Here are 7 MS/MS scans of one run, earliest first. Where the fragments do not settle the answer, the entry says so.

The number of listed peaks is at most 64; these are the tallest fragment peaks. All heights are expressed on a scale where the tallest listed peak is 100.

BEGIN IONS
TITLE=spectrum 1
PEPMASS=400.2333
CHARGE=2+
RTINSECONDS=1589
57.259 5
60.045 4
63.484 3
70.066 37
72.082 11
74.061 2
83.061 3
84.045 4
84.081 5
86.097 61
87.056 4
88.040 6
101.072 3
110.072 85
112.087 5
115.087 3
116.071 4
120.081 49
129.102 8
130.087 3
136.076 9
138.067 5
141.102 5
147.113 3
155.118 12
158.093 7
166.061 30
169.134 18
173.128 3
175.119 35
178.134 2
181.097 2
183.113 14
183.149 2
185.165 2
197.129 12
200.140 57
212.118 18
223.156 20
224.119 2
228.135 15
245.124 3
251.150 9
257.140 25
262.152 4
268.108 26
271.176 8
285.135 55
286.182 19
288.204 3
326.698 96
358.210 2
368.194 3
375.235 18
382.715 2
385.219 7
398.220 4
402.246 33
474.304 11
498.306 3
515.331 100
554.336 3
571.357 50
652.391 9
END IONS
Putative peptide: unknown
Neutral mass: 798.452 Da

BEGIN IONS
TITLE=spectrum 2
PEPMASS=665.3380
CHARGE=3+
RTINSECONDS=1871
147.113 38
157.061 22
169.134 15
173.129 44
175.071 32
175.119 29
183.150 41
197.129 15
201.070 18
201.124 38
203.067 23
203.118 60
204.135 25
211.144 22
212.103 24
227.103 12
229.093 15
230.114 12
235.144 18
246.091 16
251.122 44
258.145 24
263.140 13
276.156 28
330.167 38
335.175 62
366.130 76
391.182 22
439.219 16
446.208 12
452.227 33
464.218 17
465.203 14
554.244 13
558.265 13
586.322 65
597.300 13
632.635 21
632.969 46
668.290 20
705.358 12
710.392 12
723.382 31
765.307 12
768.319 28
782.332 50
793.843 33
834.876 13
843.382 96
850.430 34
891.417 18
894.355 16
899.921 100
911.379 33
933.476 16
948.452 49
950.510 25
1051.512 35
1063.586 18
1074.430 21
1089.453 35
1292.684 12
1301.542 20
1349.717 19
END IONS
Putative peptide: not identified
Neutral mass: 1992.992 Da

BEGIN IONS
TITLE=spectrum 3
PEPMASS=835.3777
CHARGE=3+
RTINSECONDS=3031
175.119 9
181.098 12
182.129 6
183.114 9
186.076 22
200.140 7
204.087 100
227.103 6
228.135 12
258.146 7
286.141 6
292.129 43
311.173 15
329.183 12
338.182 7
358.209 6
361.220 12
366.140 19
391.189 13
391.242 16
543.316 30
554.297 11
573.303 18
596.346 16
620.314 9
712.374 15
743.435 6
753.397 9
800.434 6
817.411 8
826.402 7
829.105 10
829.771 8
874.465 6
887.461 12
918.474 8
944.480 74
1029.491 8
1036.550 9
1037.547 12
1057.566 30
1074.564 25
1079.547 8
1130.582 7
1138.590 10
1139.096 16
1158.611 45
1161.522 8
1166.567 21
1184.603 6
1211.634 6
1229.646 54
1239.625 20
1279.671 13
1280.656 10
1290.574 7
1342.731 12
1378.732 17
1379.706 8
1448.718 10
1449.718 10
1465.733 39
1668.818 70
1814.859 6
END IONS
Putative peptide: unidentified
Neutral mass: 2503.111 Da
A peptide near this m/z would explain some peaks: VGTAIATIGSNLPDVSR/2 at m/z 835.96, with y1 175.12, b3 258.15, b4 329.18, y3 361.22, y5 573.30, y8 887.46, y9 944.48, y10 1057.57, y11 1158.61, y12 1229.65, y13 1342.73

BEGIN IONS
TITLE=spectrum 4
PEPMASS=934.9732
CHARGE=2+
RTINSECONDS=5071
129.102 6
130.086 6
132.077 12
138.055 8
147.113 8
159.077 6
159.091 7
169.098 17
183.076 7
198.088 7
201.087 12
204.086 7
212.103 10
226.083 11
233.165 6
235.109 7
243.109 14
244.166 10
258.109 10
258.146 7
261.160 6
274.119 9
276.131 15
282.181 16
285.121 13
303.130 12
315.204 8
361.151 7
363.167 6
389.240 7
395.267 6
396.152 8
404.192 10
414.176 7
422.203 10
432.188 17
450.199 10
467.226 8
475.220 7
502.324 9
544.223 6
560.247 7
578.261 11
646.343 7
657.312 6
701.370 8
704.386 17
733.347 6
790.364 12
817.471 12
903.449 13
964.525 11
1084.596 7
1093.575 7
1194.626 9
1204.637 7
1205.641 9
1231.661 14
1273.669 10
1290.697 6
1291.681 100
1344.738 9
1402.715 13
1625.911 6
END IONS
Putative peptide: unidentified
Neutral mass: 1867.932 Da

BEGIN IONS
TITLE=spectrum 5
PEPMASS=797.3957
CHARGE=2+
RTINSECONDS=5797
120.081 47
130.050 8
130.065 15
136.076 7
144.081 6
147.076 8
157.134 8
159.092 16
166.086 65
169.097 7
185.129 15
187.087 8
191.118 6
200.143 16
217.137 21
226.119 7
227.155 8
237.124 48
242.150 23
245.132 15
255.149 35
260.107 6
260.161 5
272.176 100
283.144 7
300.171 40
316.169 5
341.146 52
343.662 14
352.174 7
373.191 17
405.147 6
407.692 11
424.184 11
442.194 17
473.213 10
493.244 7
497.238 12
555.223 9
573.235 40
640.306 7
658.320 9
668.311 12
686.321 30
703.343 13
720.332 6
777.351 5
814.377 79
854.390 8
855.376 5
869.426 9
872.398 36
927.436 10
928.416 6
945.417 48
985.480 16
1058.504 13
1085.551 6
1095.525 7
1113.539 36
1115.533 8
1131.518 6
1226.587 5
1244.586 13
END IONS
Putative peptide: unidentified
Neutral mass: 1592.777 Da

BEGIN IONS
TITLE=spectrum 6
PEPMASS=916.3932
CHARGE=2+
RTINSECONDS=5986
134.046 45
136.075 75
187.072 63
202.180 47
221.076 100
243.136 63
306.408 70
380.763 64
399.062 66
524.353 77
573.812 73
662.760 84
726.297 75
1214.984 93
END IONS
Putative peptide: IEFEEFWELMAGESD 60%
Neutral mass: 1830.772 Da
Marked peaks: y1 134.05, y2 221.08, b2 243.14

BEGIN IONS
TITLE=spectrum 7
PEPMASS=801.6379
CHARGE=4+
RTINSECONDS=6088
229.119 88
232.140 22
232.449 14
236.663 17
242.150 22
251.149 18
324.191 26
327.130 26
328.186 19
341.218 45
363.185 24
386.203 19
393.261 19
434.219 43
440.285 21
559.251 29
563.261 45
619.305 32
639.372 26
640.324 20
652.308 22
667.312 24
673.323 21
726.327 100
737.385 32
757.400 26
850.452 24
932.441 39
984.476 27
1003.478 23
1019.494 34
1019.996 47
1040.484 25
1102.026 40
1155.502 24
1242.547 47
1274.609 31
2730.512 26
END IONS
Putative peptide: not identified
Neutral mass: 3202.522 Da

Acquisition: The runs appear to be proteomic (1 µg total) injections of what may be sand samples, possibly extracted with acetic acid. They fall into two groups (e1 and e2) with three runs each. Apparently 1 µg total protein injected on a Q Exactive with a 12 cm column at room temperature; acetic acid may have been used in extraction. Protease: trypsin. The technique used to fragment the peptides was HCD.